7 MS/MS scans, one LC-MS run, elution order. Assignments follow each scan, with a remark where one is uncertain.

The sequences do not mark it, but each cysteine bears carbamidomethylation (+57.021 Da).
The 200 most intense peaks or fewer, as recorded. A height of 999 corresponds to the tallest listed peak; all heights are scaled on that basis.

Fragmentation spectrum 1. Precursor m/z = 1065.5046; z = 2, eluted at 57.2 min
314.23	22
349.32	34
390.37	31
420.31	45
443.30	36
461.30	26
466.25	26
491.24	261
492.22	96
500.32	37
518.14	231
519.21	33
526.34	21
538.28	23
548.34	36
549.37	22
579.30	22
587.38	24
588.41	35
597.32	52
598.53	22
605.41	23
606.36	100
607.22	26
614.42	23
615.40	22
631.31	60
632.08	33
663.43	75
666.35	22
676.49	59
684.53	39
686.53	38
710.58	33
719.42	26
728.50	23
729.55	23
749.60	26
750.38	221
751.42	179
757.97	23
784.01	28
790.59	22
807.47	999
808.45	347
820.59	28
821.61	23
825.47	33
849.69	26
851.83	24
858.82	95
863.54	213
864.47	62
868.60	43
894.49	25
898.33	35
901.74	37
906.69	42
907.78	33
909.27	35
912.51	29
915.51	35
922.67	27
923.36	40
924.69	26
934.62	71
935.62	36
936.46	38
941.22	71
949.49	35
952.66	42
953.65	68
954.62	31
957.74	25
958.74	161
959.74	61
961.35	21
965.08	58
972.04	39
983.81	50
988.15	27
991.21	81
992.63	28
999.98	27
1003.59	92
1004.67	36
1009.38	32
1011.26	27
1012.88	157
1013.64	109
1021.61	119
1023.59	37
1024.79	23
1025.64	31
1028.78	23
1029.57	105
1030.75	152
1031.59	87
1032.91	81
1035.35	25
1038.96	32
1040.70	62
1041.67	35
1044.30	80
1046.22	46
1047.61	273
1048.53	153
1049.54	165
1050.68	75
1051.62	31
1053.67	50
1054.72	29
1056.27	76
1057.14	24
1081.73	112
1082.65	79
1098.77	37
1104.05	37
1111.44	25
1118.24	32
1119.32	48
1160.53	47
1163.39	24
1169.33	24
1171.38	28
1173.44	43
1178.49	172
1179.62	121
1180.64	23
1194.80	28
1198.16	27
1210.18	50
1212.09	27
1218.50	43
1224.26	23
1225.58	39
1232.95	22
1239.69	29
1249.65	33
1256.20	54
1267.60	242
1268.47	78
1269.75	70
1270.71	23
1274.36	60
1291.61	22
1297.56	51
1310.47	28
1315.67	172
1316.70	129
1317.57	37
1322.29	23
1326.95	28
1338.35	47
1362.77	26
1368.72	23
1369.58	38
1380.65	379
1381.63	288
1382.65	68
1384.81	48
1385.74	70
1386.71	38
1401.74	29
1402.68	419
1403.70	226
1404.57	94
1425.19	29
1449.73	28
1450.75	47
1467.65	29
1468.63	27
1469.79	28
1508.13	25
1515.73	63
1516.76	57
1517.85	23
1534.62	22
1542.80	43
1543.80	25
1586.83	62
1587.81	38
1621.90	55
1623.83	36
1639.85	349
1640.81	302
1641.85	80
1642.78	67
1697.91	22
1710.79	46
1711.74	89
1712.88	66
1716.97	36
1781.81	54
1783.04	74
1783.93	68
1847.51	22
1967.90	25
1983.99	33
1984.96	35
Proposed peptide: ITAEEAISHEWISGN(deam)AASDK
Match confidence: secure
PTMs: deamidation on N15 | Precursor error: +1.6 ppm
Identified fragments: 349.32: y3, 420.31: y4, 491.24: y5, 606.36: y6, 663.43: y7, 750.38: y8, 863.54: y9, 1049.54: y10, 1178.49: y11, 1315.67: y12, 1402.68: y13, 1515.73: y14, 1586.83: y15, 858.82: y16 2+, 958.74: y18 2+, 728.50: b7, 1081.73: b10, 1267.60: b11, 1380.65: b12, 1639.85: b15, 1710.79: b16, 1781.81: b17, 1983.99: b19, 1160.53: y11-H2O, 526.34: b5-H2O, 597.32: b6-H2O, 1249.65: b11-H2O, 1362.77: b12-H2O, 1449.73: b13-H2O, 587.38: a6, 492.22: y5 isotope, 607.22: y6 isotope, 864.47: y9 isotope, 1050.68: y10 isotope, 1082.65: b10 isotope, 1179.62: y11 isotope, 1268.47: b11 isotope, 1316.70: y12 isotope, 1381.63: b12 isotope, 1403.70: y13 isotope, 1516.76: y14 isotope, 1587.81: y15 isotope, 1640.81: b15 isotope, 1984.96: b19 isotope

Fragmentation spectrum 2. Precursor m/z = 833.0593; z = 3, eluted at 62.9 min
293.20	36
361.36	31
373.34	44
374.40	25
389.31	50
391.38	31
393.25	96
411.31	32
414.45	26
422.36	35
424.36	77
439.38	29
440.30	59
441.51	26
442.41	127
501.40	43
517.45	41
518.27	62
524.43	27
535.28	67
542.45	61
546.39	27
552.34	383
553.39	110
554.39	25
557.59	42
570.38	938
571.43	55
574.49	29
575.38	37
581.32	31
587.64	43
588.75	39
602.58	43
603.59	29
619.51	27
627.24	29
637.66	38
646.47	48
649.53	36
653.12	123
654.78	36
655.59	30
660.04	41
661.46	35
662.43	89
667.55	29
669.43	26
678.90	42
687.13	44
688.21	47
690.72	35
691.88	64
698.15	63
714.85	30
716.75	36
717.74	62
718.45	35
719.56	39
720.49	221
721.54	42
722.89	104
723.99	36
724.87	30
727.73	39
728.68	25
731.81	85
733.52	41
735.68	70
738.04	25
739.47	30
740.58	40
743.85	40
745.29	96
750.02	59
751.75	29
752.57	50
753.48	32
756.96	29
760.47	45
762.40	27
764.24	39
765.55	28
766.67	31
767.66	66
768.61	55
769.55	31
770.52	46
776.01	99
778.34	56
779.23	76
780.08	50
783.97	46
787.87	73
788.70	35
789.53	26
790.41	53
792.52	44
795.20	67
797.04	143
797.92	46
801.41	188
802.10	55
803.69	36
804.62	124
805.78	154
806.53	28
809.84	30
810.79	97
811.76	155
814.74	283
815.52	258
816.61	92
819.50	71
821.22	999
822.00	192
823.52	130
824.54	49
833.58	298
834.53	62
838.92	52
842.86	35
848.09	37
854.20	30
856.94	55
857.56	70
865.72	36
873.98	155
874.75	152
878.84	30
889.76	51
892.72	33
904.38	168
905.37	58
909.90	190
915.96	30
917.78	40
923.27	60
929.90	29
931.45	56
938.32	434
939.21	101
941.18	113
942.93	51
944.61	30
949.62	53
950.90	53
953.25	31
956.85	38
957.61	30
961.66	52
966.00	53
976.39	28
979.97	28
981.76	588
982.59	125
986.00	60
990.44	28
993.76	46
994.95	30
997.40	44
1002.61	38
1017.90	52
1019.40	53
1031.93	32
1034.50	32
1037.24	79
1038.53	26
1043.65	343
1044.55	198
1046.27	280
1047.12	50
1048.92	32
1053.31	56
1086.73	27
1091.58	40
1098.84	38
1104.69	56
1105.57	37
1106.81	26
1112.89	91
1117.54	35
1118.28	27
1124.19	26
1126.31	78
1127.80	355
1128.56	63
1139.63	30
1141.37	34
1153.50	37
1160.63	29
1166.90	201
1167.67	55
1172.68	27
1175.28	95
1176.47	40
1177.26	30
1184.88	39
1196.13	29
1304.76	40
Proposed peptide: QNYESGAASFHSLSLHMQDFVK isolated at M+1
Match confidence: probable
PTMs: none
Identified fragments: 393.25: y3, 904.38: y7, 1304.76: y11, 653.12: y11 2+, 873.98: y15 2+, 909.90: y16 2+, 938.32: y17 2+, 981.76: y18 2+, 1046.27: y19 2+, 1127.80: y20 2+, 535.28: b4, 821.22: b8, 797.04: b15 2+, 1043.65: b19-H2O 2+, 905.37: y7 isotope

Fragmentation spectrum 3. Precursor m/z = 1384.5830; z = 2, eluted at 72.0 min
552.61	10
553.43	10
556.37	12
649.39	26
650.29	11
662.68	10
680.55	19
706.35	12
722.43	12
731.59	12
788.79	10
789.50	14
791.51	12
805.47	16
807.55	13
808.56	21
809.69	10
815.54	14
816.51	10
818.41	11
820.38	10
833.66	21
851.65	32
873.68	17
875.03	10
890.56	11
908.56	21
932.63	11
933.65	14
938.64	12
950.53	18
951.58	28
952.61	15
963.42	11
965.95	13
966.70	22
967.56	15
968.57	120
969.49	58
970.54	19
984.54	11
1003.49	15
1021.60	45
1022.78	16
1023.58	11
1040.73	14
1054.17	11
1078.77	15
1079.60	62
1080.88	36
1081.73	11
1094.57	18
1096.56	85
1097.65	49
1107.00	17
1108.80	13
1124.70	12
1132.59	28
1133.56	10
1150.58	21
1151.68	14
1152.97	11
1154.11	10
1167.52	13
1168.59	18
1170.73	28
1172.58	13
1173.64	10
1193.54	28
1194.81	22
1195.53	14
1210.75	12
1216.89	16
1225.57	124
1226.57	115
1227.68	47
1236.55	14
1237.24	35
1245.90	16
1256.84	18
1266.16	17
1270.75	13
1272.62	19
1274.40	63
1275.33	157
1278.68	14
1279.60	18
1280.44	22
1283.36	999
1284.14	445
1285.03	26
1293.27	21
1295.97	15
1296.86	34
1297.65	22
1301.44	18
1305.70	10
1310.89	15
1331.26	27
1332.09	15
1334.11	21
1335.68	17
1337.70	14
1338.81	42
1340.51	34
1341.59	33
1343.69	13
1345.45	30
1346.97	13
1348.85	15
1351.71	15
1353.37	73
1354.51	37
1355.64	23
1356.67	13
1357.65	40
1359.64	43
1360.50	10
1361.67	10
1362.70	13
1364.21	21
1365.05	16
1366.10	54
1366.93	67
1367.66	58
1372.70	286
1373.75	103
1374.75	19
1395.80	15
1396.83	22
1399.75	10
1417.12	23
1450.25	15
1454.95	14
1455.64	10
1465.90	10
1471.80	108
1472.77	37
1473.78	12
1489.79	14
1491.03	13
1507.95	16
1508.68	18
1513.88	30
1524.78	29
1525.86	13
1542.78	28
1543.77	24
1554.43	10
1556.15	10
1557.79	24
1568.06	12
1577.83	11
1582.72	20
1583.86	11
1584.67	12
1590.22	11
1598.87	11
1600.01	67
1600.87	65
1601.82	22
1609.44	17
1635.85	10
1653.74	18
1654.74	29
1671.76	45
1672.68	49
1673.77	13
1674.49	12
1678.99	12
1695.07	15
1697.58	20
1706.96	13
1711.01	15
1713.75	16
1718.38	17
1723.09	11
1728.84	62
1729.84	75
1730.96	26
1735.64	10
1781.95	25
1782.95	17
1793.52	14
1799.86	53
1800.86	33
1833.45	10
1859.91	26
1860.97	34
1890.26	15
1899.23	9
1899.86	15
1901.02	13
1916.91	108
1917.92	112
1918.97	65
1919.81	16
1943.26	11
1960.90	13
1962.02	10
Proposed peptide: TTPQYMEGMEQ(deam)VFEQCQQFEEK
Match confidence: favoured
Could also be: TTPQYMEGMEQVFEQCQQFEEK isolated at M+1 (outside chance)
Identified fragments (top candidate): 808.56: y6, 968.57: y7, 1096.56: y8, 1225.57: y9, 1372.70: y10, 1471.80: y11, 1729.84: y13, 1860.97: y14, 1917.92: y15, 1283.36: y20 2+, 1334.11: y21 2+, 908.56: b8, 1297.65: b11, 1543.77: b13, 1800.86: b15, 951.58: y7-NH3, 1079.60: y8-NH3, 1021.60: b9-H2O, 1150.58: b10-H2O, 1654.74: b14-H2O, 809.69: y6 isotope, 952.61: y7-NH3 isotope, 969.49: y7 isotope, 1022.78: b9-H2O isotope, 1097.65: y8 isotope, 1151.68: b10-H2O isotope, 1226.57: y9 isotope, 1373.75: y10 isotope, 1472.77: y11 isotope, 1730.96: y13 isotope, 1918.97: y15 isotope

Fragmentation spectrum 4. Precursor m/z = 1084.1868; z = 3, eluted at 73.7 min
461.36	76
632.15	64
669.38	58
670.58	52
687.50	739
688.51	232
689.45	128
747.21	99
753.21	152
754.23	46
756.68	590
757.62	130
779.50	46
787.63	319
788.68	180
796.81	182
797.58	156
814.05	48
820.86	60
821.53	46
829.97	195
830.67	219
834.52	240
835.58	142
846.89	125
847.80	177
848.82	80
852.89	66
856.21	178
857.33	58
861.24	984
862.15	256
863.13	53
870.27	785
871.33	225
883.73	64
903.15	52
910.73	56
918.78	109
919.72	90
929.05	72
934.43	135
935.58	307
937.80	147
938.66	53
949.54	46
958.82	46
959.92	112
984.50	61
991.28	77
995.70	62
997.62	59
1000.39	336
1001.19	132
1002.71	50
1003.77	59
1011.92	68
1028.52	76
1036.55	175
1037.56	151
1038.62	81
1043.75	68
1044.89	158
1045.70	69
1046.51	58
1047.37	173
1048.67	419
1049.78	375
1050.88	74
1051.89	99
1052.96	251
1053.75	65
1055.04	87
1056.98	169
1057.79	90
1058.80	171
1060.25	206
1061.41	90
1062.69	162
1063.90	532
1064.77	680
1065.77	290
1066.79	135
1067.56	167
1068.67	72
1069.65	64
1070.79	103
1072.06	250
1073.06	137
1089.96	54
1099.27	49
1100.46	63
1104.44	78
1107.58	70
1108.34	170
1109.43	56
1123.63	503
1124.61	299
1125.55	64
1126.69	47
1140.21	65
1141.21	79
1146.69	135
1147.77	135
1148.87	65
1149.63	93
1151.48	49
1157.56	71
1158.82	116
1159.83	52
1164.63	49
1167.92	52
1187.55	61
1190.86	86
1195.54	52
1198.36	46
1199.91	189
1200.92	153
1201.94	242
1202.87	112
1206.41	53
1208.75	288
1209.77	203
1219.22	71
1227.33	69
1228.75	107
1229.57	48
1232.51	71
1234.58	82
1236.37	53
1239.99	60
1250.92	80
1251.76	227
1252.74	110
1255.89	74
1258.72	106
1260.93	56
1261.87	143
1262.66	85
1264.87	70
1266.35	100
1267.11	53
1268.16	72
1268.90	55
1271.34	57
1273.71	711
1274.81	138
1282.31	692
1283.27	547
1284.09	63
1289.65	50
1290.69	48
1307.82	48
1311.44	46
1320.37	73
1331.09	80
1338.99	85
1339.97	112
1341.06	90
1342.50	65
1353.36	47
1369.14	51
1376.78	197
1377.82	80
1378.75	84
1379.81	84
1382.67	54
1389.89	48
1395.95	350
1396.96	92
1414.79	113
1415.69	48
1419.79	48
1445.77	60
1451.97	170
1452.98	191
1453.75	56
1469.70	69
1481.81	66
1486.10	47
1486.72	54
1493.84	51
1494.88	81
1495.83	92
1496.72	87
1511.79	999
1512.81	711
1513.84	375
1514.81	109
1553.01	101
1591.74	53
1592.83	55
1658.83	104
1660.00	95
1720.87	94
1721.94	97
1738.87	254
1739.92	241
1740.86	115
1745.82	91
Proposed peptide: FNVLHWHIVDDQ(deam)SFPYQSTTFPELSNK
Match confidence: probable
Could also be: FN(deam)VLHWHIVDDQSFPYQSTTFPELSNK (outside chance)
The fragments leave the site open.
PTMs: deamidation on Q12 | Precursor error: -0.7 ppm
Identified fragments (top candidate): 461.36: y4, 687.50: y6, 834.52: y7, 935.58: y8, 1036.55: y9, 1123.63: y10, 1251.76: y11, 1414.79: y12, 1511.79: y13, 756.68: y13 2+, 1658.83: y14, 829.97: y14 2+, 1745.82: y15, 995.70: y17 2+, 1052.96: y18 2+, 1445.77: y24 2+, 934.43: b7, 1146.69: b9, 1261.87: b10, 1376.78: b11, 870.27: b14 2+, 1000.39: b16 2+, 1064.77: b17 2+, 1108.34: b18 2+, 1158.82: b19 2+, 1395.95: b23 2+, 779.50: b6-H2O, 1273.71: b21-H2O 2+, 688.51: y6 isotope, 835.58: y7 isotope, 1124.61: y10 isotope, 1252.74: y11 isotope, 1377.82: b11 isotope, 1415.69: y12 isotope, 1512.81: y13 isotope, 1660.00: y14 isotope

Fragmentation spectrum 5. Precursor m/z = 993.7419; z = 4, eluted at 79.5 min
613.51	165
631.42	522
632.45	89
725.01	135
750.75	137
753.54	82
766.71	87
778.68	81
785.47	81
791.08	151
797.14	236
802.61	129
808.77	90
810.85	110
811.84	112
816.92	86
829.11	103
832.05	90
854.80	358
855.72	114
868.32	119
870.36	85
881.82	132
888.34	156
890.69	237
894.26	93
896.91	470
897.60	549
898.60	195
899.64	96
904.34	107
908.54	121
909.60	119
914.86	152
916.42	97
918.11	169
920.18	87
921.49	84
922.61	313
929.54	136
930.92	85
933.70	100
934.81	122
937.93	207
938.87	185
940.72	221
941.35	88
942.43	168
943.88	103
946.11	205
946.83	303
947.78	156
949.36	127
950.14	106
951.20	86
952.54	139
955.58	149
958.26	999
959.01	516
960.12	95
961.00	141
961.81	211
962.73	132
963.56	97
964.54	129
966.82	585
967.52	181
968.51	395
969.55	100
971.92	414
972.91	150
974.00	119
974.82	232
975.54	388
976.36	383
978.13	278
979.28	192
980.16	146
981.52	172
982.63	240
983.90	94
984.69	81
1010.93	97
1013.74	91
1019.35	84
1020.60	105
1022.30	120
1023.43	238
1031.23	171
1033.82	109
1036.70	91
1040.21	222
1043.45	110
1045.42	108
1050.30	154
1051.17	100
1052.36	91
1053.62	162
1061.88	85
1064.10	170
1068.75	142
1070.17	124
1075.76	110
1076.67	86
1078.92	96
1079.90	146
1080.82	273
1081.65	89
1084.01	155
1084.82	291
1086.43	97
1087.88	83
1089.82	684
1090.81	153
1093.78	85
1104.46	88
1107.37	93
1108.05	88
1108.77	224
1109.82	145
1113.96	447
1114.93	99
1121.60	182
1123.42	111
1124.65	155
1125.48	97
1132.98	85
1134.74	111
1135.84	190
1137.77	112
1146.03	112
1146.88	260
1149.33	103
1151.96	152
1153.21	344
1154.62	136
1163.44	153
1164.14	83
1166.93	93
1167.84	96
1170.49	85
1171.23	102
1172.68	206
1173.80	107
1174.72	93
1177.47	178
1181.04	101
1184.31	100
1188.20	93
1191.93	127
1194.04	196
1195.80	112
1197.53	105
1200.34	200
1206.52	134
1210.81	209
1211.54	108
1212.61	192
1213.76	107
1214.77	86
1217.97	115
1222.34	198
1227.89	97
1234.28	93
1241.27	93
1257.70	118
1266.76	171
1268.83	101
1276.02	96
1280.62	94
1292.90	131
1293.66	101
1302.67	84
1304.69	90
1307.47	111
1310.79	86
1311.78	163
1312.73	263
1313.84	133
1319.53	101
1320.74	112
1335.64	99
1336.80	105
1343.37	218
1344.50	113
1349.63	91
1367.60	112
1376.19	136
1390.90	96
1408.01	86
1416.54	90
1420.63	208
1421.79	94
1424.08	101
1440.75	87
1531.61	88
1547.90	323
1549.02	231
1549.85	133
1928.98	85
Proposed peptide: SVPPSYPPPQDPLN(deam)QGQYLVPDGIAQSQVFEFTEPK isolated at M+1
Match confidence: outside chance
Could also be: SVPPSYPPPQDPLNQGQYLVPDGIAQSQVFEFTEPK isolated at M+2 (outside chance); SVPPSYPPPQDPLNQGQ(deam)YLVPDGIAQSQVFEFTEPK isolated at M+1 (outside chance); SVPPSYPPPQDPLNQ(deam)GQYLVPDGIAQSQVFEFTEPK isolated at M+1 (outside chance)
A deamidated peptide is hard to tell from a heavier isotope of the unmodified one.
Identified fragments (top candidate): 897.60: y7, 1124.65: y9, 946.83: y17 2+, 1084.82: y19 2+, 1177.47: y21 2+, 1241.27: y22 2+, 631.42: b6, 922.61: b9, 632.45: b6 isotope, 898.60: y7 isotope, 1125.48: y9 isotope

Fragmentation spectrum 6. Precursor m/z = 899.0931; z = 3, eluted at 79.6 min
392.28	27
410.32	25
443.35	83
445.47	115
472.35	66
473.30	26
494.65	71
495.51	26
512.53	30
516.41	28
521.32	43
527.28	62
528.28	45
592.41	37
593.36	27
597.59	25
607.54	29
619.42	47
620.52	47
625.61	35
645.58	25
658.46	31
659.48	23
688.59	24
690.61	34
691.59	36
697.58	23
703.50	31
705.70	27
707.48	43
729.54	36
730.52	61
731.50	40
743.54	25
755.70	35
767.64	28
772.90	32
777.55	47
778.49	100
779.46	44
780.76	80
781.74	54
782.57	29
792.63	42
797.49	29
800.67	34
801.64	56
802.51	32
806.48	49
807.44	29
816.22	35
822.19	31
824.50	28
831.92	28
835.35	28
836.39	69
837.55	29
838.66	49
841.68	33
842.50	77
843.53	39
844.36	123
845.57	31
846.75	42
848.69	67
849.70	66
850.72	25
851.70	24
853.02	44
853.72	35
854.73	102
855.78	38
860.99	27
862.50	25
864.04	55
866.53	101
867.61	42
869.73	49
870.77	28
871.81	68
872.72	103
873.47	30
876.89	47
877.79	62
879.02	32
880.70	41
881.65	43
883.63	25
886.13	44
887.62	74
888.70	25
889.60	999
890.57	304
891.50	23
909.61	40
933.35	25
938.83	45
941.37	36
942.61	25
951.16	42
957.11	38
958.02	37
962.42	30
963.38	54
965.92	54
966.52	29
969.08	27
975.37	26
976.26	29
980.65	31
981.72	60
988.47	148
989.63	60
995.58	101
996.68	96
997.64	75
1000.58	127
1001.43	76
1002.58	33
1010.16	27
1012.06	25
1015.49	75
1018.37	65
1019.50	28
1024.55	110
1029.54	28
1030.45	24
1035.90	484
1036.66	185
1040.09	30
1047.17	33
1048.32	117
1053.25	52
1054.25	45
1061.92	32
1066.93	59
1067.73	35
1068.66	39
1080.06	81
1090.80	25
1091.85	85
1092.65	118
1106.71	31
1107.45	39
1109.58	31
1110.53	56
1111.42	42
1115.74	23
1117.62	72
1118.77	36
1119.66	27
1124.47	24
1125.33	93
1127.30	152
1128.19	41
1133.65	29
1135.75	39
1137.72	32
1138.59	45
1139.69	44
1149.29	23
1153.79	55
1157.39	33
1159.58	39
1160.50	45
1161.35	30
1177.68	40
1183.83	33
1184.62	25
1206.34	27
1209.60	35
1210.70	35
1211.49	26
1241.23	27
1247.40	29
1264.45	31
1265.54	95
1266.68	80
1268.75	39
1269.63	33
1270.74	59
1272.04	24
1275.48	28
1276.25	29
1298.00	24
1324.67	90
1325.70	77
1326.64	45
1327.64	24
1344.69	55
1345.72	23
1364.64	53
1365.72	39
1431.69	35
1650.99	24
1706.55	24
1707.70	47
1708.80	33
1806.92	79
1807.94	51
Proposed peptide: NTLNPYYN(deam)ESFSFEVPFEQIQK
Match confidence: favoured
Could also be: N(deam)TLNPYYNESFSFEVPFEQIQK (outside chance)
The fragments leave the site open.
Identified fragments (top candidate): 516.41: y4, 889.60: y7, 445.47: y7 2+, 1117.62: y9, 1127.30: y18 2+, 443.35: b4, 703.50: b6, 866.53: b7, 1110.53: b9, 1344.69: b11, 1431.69: b12, 854.73: b14 2+, 1806.92: b15, 1092.65: b9-H2O, 867.61: b7 isotope, 890.57: y7 isotope, 1111.42: b9 isotope, 1118.77: y9 isotope, 1345.72: b11 isotope, 1807.94: b15 isotope

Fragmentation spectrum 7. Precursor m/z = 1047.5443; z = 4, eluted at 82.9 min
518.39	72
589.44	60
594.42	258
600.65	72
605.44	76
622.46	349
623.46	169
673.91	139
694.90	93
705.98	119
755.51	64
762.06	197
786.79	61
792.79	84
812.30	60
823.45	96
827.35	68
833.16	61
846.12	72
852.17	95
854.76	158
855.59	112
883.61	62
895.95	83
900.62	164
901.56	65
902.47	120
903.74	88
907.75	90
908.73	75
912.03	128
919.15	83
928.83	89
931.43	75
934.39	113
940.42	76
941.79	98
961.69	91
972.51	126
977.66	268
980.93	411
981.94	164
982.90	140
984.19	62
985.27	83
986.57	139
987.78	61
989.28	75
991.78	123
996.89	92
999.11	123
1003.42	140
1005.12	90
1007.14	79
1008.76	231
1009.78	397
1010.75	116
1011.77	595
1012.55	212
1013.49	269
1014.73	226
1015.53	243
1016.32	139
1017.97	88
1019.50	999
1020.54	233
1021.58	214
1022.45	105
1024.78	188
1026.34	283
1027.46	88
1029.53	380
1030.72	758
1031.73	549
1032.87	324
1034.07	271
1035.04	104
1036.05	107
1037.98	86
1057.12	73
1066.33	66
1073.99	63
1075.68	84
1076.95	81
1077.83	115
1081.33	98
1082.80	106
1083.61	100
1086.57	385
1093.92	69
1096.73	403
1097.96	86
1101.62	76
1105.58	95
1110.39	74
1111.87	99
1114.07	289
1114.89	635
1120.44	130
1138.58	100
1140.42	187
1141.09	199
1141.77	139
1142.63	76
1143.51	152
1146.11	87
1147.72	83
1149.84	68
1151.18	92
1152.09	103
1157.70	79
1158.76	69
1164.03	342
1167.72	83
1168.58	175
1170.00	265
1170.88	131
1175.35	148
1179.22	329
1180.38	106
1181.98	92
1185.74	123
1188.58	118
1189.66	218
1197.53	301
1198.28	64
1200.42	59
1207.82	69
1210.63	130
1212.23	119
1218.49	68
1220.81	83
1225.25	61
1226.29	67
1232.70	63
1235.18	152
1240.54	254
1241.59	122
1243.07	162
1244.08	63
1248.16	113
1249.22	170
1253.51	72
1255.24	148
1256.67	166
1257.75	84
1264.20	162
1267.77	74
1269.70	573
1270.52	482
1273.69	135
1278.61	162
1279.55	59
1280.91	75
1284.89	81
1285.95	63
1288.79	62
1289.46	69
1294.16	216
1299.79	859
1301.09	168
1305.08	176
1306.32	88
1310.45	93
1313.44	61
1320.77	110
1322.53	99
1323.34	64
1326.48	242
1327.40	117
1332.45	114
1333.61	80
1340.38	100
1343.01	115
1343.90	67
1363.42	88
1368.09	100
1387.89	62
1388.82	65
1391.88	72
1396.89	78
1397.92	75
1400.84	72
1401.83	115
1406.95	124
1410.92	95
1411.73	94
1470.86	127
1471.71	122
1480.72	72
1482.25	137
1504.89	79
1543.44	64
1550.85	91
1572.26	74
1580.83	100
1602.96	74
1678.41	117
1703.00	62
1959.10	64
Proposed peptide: LPGISETAMIFAGVDVTKEPIPVLPTVHYN(deam)M(ox)GGIPTNYK
Match confidence: outside chance
Could also be: LPGISETAMIFAGVDVTKEPIPVLPTVHYNM(ox)GGIPTN(deam)YK (outside chance); LPGISETAMIFAGVDVTKEPIPVLPTVHYNM(ox)GGIPTNYK isolated at M+1 (outside chance)
Identified fragments (top candidate): 622.46: y5, 1066.33: y19 2+, 1114.89: y20 2+, 1179.22: y21 2+, 1243.07: y22 2+, 1400.84: y25 2+, 1096.73: y30 3+, 1164.03: y32 3+, 1269.70: y35 3+, 1013.49: b10, 1387.89: b14, 1703.00: b17, 980.93: b19 2+, 1029.53: b20 2+, 1388.82: b27 2+, 1009.78: y18 2+ or y28 3+, 623.46: y5 isotope

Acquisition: The sample was prepared from Mus musculus. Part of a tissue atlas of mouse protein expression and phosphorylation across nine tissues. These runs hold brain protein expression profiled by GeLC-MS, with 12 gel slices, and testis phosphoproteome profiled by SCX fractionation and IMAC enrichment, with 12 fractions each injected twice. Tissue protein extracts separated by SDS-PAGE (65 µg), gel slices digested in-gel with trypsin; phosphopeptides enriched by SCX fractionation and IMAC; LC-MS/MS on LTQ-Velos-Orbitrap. Experimental condition: run type: fraction series; material: brain; extract: whole proteome, in-gel tryptic digest; fraction: 7. The proteins underwent trypsin digestion. The technique used to fragment the peptides was CID. Fragment masses are of low resolution, good to about 0.5 m/z.